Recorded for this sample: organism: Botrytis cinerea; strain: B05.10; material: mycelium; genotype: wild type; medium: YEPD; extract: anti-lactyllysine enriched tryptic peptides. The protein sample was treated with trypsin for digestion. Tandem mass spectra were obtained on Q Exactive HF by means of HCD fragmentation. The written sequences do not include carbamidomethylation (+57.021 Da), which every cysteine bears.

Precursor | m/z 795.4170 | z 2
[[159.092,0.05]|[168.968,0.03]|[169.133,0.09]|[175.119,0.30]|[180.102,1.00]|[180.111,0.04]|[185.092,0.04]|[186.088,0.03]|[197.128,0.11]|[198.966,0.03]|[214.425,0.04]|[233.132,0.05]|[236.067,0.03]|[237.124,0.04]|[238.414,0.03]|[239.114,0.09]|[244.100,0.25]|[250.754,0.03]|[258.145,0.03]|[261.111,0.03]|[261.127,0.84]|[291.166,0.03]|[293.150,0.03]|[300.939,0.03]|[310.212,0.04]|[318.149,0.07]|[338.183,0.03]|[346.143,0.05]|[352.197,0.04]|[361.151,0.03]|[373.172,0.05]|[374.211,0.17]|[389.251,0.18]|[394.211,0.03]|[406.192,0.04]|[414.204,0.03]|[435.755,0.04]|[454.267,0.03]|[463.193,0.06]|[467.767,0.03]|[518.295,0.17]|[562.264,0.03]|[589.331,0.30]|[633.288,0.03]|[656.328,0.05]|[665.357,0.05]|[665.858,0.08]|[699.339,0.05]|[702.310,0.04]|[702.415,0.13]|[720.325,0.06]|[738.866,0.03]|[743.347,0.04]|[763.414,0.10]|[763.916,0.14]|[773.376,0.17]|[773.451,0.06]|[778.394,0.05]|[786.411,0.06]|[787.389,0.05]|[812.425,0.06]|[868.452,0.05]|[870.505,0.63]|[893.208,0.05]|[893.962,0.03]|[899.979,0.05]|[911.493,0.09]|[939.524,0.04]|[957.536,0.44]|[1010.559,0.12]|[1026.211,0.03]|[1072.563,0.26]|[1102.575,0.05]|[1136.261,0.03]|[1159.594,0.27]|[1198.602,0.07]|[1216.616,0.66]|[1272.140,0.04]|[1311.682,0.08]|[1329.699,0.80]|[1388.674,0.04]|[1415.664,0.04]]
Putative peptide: LM[Oxidation]LGSDSPALAEK[hydroxyisobutyryl]R - probable
Modifications: oxidation on M2 and hydroxyisobutyrylation on K13; Theoretical neutral mass: 1588.8131 Da; Share of listed intensity explained: 66%
Peaks accounted for: y1 (175.119); int SP (185.092); b2-64 (197.128); a2 (233.132); int LGS (258.145); b2 (261.127); b3-64 (310.212); int M[Oxidation]LG (318.149); int LGSD (373.172); b3 (374.211); y2 (389.251); y7^2+ (435.755); b5-64 (454.267); y3 (518.295); y4 (589.331); b6 (633.288); b7-64 (656.328); y12^2+ (665.357); y12^2+ isotope (665.858); b7-18 (702.310); y5 (702.415); b7 (720.325); y13^2+ (738.866); p-64^2+ (763.414); p-64^2+ isotope (763.916); y6 (773.451); p-18^2+ (786.411); y7 (870.505); y8-18 (939.524); y8 (957.536); y9 (1072.563); y10 (1159.594); y11-18 (1198.602); y11 (1216.616); y12-18 (1311.682); y12 (1329.699)